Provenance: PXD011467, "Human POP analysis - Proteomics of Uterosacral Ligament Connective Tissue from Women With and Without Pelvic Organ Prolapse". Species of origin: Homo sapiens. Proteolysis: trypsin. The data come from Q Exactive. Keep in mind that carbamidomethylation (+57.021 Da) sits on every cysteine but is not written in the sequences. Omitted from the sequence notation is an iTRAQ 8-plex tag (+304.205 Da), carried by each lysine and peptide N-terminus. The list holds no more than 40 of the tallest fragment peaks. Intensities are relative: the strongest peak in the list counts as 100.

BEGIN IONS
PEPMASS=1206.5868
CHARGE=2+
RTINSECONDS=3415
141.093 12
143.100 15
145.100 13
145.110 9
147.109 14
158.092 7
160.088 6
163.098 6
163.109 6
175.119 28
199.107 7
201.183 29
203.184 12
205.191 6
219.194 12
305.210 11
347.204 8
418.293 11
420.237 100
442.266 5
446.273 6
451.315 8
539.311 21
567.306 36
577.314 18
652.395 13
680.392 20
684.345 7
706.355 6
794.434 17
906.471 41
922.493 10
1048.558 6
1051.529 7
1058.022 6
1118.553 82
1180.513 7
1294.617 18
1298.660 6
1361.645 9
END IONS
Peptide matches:
* DFLNQEGADPDSIEMVATR (confidence 0.99)
Mods: only the fixed ones | Molecular formula: C95[13C]7H162N27[15N]O37S | Error: +0.4 ppm | Explained intensity: 67% | Bonds covered: 13 of 18 | Protein: Laminin subunit beta-2 (LAMB2, P55268) | Protein positions: 1521-1539
Matched peaks:
ion	m/z
y1	175.119
y3	347.204
y4	446.273
y5	577.314
y6	706.355
y8	906.471
y10	1118.553
y13	1361.645
b1	420.237
b2	567.306
b3	680.392
b4	794.434
b5	922.493
b6	1051.529
b9	1294.617
y1-17	158.092
a2	539.311
a3	652.395